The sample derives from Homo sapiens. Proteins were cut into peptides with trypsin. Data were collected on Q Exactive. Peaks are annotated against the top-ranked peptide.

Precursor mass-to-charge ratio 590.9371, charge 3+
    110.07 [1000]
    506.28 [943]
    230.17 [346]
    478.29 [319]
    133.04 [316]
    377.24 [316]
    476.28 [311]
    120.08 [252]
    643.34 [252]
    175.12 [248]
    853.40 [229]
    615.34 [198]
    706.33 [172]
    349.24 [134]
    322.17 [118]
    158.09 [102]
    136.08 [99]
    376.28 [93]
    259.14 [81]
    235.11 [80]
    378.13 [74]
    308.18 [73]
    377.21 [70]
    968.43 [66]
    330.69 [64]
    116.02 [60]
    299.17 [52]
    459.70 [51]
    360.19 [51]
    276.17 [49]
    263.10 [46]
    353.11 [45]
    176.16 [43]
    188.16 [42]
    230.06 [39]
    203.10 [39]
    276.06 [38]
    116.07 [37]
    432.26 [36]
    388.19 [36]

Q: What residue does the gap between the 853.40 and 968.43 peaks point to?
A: The gap equals 115.03 and corresponds to asparagine (N) with deamidation, which has a residue mass of 115.03.

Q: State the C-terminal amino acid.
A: R, arginine.

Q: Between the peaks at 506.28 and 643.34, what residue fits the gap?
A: Taking the difference yields 137.06, in agreement with histidine (H), residue mass 137.06.

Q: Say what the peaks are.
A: 110.07 = immonium H | 120.08 = immonium F | 133.04 = immonium C(cam) | 158.09 = y1-NH3 | 175.12 = y1 | 203.10 = int. TT | 230.17 = cleaved tag | 235.11 = int. N(deam)F-CO | 259.14 = y2-NH3 | 263.10 = int. N(deam)F | 276.06 = int. C(cam)N(deam) | 276.17 = y2 | 322.17 = b3²⁺ | 349.24 = a1 | 360.19 = y3-NH3 | 377.21 = y3 | 377.24 = b1 | 378.13 = int. N(deam)FN(deam) | 459.70 = b5²⁺ | 476.28 = y4 | 478.29 = a2 | 506.28 = b2 | 615.34 = a3 | 643.34 = b3 | 706.33 = y6 | 853.40 = y7 | 968.43 = y8

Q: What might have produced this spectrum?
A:
  (tmt)-FEHC(cam)N(deam)FN(deam)DVTTR: almost certain, 99%

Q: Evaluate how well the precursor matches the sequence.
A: The expected m/z is 590.9367, making the error +0.7 ppm.

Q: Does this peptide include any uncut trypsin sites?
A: No, none.

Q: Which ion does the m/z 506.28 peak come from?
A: The peak at m/z 506.28 is assigned to b2, which represents the first 2 residues (FE), charge 1+.

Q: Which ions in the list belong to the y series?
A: y1, y2, y3, y4, y6, y7 and y8.